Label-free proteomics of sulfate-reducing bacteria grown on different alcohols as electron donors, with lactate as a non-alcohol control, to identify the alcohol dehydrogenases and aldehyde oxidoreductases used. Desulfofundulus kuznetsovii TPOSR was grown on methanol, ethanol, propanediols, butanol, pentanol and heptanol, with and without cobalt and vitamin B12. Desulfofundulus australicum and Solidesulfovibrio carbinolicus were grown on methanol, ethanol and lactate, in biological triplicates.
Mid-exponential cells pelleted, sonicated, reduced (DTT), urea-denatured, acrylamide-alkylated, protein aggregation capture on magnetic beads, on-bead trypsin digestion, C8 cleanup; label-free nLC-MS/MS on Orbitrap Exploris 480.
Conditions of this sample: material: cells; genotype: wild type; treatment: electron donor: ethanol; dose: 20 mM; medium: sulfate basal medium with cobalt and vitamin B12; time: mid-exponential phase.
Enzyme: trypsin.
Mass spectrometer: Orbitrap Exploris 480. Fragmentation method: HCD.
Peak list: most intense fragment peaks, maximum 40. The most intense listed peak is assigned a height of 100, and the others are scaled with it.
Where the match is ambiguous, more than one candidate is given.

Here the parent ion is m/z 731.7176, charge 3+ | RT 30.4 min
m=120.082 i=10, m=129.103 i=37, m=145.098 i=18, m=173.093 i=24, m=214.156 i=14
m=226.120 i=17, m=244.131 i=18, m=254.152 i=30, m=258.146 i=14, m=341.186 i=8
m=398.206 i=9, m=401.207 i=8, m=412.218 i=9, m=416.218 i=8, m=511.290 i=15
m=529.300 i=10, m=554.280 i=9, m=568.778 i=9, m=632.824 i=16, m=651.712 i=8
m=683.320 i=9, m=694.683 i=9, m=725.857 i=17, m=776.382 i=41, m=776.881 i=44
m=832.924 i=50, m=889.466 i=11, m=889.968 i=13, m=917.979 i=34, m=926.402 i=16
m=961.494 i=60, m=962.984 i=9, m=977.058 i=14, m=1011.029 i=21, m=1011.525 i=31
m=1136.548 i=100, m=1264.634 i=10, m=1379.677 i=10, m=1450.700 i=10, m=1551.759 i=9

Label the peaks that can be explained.
| m/z | ion |
|---|---|
| 120.082 | imm F |
| 145.098 | a2 |
| 173.093 | b2 |
| 244.131 | int. DK |
| 254.152 | b3-H2O |
| 258.146 | int. SGI |
| 341.186 | b4-H2O |
| 398.206 | b5-H2O |
| 401.207 | int. LTAD |
| 412.218 | int. ADKP |
| 416.218 | b5 |
| 511.290 | b6-H2O |
| 529.300 | b6 |
| 554.280 | y4 |
| 568.778 | y9++ |
| 632.824 | y10++ |
| 683.320 | y5 |
| 725.857 | y12++ |
| 776.382 | y13++ |
| 776.881 | y13++ isotope |
| 832.924 | y14++ |
| 889.466 | y15++ |
| 889.968 | y15++ isotope |
| 917.979 | y16++ |
| 926.402 | y7 |
| 961.494 | y17++ |
| 1011.029 | y18++ |
| 1011.525 | y18++ isotope |
| 1136.548 | y9 |
| 1264.634 | y10 |
| 1379.677 | y11 |
| 1450.700 | y12 |
| 1551.759 | y13 |

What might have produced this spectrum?
ATVSGILTADKPINEEMFTR
ID confidence: 99%